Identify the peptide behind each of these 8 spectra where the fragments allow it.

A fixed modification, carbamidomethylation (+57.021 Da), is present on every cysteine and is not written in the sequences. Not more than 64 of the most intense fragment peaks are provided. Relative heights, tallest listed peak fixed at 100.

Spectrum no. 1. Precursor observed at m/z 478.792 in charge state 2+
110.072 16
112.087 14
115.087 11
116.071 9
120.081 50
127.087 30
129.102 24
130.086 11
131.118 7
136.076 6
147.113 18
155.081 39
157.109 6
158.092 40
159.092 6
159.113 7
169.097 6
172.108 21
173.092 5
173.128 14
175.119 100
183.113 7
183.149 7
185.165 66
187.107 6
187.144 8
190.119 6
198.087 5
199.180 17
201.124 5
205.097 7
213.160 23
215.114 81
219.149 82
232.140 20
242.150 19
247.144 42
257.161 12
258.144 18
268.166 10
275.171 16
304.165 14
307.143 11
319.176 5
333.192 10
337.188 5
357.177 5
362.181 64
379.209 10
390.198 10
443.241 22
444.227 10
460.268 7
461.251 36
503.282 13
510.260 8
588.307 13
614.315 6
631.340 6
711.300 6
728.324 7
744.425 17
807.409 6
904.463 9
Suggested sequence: LVLQLDQK
Match confidence: 95%
Modifications: none | Species: Spodoptera frugiperda
Fragment ions: 147.113 is y1, 275.171 is y2, 390.198 is y3, 503.282 is y4, 631.340 is y5, 744.425 is y6, 213.160 is b2, 129.102 is y1-H2O, 130.086 is y1-NH3, 257.161 is y2-H2O, 258.144 is y2-NH3, 614.315 is y5-NH3, 185.165 is a2

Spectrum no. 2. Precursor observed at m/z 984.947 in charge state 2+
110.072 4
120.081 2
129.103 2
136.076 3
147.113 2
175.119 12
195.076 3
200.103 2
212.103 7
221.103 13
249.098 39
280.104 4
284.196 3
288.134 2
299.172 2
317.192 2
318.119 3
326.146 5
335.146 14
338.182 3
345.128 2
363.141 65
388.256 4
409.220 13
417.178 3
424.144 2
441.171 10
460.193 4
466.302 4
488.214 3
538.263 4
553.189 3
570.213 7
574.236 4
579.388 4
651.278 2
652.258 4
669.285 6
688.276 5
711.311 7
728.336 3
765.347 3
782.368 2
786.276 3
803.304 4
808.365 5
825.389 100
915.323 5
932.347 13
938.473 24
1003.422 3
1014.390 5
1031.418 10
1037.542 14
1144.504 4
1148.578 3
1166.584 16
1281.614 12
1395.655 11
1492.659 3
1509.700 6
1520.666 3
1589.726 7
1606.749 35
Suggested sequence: unassigned

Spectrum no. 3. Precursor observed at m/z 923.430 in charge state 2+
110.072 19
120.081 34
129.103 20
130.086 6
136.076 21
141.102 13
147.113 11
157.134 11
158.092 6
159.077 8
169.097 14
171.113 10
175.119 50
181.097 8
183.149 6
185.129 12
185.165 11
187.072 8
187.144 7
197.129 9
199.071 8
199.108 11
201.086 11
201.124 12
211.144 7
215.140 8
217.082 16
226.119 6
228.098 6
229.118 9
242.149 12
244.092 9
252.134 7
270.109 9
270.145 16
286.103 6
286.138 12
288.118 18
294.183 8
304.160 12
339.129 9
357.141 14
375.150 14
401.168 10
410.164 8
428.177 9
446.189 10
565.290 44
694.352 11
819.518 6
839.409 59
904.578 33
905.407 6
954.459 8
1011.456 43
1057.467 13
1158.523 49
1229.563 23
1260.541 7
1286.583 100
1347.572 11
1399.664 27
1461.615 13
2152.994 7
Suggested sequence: no confident match

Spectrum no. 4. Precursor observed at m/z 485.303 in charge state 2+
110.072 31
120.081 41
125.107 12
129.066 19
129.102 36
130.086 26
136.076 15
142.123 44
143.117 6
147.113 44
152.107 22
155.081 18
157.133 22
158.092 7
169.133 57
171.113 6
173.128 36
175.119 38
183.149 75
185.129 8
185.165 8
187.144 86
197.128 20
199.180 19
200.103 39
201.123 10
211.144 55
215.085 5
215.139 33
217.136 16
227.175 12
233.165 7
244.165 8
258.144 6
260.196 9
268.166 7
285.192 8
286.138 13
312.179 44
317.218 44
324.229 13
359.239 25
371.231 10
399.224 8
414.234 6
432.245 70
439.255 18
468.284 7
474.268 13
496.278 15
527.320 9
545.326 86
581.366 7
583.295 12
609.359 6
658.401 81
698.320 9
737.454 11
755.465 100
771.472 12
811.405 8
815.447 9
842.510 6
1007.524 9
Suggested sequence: TLPLIGDLK
Match confidence: 90%
Modifications: none
Fragment ions: 147.113 is y1, 260.196 is y2, 432.245 is y4, 545.326 is y5, 755.465 is y7, 215.139 is b2, 129.102 is y1-H2O, 130.086 is y1-NH3, 414.234 is y4-H2O, 527.320 is y5-H2O, 737.454 is y7-H2O, 197.128 is b2-H2O, 187.144 is a2, 286.138 is internal-IGD, 324.229 is internal-LPL, 399.224 is internal-LIGD, 496.278 is internal-PLIGD, 609.359 is internal-PLIGDL

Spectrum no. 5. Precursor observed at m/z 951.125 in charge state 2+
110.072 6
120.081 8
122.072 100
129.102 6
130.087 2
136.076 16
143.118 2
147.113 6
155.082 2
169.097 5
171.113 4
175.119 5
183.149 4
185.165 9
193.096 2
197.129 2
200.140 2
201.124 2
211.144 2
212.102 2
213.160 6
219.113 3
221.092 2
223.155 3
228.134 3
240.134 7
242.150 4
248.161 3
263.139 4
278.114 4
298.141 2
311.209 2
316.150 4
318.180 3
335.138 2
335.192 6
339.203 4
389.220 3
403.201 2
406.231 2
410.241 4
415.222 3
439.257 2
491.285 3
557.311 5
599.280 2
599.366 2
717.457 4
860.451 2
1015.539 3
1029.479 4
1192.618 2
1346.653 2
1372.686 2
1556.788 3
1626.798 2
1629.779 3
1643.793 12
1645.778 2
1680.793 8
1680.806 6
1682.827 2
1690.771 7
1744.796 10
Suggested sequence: no reliable match

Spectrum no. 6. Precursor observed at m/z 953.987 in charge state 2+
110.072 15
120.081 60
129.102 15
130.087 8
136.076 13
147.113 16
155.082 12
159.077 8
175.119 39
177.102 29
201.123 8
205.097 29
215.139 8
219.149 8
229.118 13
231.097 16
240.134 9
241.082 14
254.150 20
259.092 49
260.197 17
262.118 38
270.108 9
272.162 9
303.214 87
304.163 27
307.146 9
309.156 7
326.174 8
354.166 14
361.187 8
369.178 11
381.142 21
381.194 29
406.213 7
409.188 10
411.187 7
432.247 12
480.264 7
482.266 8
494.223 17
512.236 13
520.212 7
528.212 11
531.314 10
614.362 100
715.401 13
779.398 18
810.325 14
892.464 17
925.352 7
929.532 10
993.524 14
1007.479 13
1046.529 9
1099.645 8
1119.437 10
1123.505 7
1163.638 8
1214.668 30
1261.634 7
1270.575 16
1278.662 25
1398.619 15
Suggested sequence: none found

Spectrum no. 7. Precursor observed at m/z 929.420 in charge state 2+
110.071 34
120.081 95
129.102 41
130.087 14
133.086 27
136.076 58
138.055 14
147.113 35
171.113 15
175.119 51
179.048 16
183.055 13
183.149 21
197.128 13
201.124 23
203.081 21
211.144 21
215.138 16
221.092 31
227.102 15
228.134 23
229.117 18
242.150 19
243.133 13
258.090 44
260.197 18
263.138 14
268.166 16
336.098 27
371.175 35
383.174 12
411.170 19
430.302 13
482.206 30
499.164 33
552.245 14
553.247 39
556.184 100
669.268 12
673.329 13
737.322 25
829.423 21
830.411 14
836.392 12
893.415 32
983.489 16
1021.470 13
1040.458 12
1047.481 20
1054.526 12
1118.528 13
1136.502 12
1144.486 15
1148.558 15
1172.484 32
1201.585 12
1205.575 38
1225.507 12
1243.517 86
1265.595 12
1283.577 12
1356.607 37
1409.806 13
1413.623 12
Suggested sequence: unknown

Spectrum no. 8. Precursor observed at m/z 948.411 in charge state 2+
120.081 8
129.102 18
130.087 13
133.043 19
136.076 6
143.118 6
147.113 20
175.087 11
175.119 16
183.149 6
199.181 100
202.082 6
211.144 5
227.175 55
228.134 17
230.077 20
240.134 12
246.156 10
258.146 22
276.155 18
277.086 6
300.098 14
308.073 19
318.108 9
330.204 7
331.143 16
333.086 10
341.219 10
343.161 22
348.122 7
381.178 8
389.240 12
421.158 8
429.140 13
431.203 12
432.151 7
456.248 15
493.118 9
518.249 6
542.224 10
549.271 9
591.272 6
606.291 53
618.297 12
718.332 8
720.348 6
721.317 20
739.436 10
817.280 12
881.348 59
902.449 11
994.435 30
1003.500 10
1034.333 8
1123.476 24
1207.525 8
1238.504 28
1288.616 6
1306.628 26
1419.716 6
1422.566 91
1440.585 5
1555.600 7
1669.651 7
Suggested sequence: unassigned

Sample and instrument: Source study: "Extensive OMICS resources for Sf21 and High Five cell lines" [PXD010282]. Species listed for the study: Spodoptera frugiperda and Trichoplusia ni. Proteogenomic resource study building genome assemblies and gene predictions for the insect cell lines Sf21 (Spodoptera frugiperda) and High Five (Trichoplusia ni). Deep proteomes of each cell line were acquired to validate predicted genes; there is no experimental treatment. Protease used: trypsin. Note that fragments of known charge are reported as if singly charged.